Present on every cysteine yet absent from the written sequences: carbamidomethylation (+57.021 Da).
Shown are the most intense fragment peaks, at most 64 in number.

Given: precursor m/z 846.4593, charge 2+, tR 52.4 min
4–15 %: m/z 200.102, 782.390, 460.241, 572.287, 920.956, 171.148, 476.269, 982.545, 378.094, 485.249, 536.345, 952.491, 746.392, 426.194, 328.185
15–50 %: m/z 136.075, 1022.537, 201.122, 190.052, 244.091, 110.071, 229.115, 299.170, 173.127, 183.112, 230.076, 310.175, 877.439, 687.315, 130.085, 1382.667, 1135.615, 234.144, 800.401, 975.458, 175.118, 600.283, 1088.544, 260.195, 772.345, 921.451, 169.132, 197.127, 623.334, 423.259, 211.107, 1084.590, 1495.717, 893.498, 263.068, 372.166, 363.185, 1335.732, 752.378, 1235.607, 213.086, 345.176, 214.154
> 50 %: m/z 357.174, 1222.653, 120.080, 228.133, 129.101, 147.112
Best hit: IDQISIEELDIIYK, 0.90
Modified residues: none | Formula: C77H126N16O26 | Cleavages seen: 10 of 13 | Protein's organism: Homo sapiens | Measured neutral mass: 1690.904 Da
Fragment assignments: 147.112 y1, 310.175 y2, 423.259 y3, 536.345 y4, 893.498 y7, 1022.537 y8, 1135.615 y9, 1222.653 y10, 1335.732 y11, 229.115 b2, 357.174 b3, 129.101 y1-H2O, 130.085 y1-NH3, 211.107 b2-H2O, 782.390 b7-NH3, 201.122 a2, 136.075 imm(Y)

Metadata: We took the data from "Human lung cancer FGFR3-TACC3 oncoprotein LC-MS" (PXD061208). This sample is of Homo sapiens origin. The digest was prepared with trypsin. The instrument was Orbitrap Exploris 480, and the fragmentation method was HCD.